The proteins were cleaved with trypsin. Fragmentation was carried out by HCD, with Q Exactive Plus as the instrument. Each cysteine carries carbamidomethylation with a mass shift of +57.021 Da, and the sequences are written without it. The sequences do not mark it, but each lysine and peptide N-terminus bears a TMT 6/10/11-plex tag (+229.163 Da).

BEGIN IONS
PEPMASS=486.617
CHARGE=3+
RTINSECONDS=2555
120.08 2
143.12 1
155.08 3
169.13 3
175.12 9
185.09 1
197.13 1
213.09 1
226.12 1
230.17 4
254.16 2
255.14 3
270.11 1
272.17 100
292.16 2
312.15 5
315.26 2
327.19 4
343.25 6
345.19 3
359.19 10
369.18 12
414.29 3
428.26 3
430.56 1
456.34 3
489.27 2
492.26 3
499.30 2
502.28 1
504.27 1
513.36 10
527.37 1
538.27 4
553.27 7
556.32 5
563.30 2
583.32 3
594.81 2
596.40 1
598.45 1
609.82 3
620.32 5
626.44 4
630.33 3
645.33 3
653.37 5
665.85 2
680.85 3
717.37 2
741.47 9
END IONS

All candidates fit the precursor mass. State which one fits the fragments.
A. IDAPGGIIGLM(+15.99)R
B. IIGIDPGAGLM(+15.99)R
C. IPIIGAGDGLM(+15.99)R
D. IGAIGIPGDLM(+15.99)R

B; IIGIDPGAGLM(+15.99)R.

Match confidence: 99%
Peaks accounted for:
513.36,b3
359.19,y7^2
741.47,b5
175.12,y1
343.25,b1
620.32,y6
556.32,y6-64
653.37,y7-64
626.44,b4
327.19,y7-64^2
230.17,intact tag
492.26,y4
428.26,y4-64
456.34,b2
717.37,y7
315.26,a1
499.30,y5-64
563.30,y5
226.12,PGA internal
598.45,a4
270.11,DPG internal